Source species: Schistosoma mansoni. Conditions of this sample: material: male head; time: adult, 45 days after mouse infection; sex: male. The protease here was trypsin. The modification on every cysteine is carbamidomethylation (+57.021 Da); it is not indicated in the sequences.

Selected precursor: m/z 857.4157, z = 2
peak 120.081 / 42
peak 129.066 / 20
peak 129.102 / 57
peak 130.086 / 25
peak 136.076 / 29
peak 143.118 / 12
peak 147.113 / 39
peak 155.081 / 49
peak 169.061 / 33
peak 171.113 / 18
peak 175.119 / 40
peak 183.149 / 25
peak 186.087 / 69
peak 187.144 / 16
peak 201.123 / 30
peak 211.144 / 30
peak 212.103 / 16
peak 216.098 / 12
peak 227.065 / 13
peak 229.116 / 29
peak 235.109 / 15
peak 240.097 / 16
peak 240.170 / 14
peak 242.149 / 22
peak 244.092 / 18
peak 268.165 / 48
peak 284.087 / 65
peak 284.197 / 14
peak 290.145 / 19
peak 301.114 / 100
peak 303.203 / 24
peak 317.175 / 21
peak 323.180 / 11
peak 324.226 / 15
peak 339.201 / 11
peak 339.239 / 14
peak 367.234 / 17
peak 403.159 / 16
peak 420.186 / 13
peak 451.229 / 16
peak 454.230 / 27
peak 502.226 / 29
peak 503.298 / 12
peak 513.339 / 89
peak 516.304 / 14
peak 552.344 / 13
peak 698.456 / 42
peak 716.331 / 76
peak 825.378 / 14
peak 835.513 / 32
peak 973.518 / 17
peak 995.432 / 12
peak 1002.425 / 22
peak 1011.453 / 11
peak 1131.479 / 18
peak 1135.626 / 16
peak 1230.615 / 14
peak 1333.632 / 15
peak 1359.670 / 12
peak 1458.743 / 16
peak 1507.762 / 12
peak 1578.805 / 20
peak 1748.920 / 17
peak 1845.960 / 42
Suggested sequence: VAILWEGNDPNDTNR
Match confidence: 0.90
Other candidates: nothing close
Chemical formula: C73H112N22O26; Share of listed intensity explained: 11%; Cleavages seen: 5 of 14; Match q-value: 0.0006; Protein: acetate--CoA ligase (G4VI74); Position in protein: 96-110; Organism: Schistosoma mansoni; Neutral mass: 1712.817 Da; Order not fixed by the main ion series: V1-A2, L4-E6, G7-D9, P10-N14
Peaks accounted for:
y(6): 716.331
y(1): 175.119
y(9): 1002.425
b(2): 171.113
b(3): 284.197
a(2): 143.118